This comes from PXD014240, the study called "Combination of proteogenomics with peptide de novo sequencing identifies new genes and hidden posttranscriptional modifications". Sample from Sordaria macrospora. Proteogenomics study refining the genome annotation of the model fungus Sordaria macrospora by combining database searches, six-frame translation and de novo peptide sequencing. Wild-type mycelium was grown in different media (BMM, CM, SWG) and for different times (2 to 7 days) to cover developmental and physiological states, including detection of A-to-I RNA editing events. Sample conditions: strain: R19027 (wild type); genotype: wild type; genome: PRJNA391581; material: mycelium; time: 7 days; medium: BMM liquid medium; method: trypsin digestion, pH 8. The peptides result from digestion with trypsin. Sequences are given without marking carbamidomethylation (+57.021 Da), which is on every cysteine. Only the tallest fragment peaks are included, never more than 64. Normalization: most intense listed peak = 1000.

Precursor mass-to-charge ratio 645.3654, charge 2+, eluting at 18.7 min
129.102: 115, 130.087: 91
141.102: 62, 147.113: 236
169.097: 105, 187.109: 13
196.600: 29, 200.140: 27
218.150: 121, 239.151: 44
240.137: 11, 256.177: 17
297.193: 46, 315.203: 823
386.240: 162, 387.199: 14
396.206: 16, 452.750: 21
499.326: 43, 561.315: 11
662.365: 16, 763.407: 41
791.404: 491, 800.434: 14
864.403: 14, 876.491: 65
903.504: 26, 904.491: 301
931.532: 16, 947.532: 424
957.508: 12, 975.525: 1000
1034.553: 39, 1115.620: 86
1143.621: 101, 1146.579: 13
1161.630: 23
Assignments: 147.11 is y1; 218.15 is y2; 315.20 is y3; 386.24 is y4; 499.33 is y5; 1034.55 is y10; 256.18 is b2; 561.32 is b5; 662.37 is b6; 791.40 is b7; 396.21 is b7^2; 904.49 is b8; 452.75 is b8^2; 975.53 is b9; 1143.62 is b11; 129.10 is y1-H2O; 130.09 is y1-NH3; 200.14 is y2-H2O; 297.19 is y3-H2O; 239.15 is b2-NH3; 387.20 is b7-H2O^2; 957.51 is b9-H2O; 763.41 is a7; 876.49 is a8; 947.53 is a9; 1115.62 is a11; 141.10 is AP-CO internal; 169.10 is AP internal; 240.14 is APA internal
What it could be:
1. VRYAATEIAPAK (confidence 99%)
PTMs: none
Calculated monoisotopic mass: 1288.7139 Da
Error: +1.8 ppm
Measured neutral mass: 1288.716 Da
Order not shown by the fragments: V1-R2, Y3-A5